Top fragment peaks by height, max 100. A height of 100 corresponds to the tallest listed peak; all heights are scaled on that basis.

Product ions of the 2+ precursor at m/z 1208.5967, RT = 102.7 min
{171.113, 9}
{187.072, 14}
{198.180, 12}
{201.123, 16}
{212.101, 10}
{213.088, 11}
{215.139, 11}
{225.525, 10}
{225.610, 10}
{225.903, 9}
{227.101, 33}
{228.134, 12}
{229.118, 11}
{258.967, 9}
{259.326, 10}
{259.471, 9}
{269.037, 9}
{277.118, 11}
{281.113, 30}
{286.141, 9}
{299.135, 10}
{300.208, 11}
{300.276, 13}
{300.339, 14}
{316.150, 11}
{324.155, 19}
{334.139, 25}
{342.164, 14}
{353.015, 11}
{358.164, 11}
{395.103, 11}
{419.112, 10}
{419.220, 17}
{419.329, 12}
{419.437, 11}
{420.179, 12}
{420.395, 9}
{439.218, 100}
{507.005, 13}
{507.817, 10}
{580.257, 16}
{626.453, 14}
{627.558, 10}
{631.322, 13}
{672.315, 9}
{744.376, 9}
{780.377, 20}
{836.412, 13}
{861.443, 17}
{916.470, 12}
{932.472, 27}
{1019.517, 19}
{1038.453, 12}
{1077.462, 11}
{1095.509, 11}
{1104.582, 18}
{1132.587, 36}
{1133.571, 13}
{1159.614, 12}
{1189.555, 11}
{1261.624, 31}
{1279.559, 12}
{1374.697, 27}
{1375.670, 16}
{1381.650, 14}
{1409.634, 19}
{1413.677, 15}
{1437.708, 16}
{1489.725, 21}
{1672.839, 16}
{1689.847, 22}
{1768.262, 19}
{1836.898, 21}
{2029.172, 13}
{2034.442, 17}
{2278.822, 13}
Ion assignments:
y(2) 281.11
y(5) 580.26
b(8) 861.44
b(9) 932.47
b(10) 1019.52
b(11) 1132.59
b(12) 1261.62
b(12) 2+ 631.32
b(13) 1374.70
b(14) 1489.73
b(16) 1689.85
b(17) 1836.90
b(15)-NH3 2+ 780.38
b(16)-NH3 1672.84
b(16)-H2O 2+ 836.41
internal IDS 316.15
internal FEG 334.14
ID: RTLSSSTQASLEIDSLFEGIDF - 0.90
Modifications: none
Chemical formula: C105H166N26O39
Calculated mass: 2415.1805 Da
Mass error: -0.7 ppm
Explained intensity: 31%
Bonds covered: 10 of 21
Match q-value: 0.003
Source protein: Heat shock 70 kDa protein 1A (HSPA1A, P0DMV8)
Position in protein: 272-293
Protein's organism: Homo sapiens
Stretches of unproven order: R1-Q8, S15-L16, E18-I20, D21-F22

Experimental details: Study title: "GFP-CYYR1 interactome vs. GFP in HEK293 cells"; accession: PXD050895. Source organism: Homo sapiens. Conditions of this sample: strain: HEK293; material: cell lysate; extract: GFP-Trap affinity pull-down. The peptides result from digestion with trypsin. Peptides were fragmented with HCD and the spectra were recorded on Q Exactive HF-X.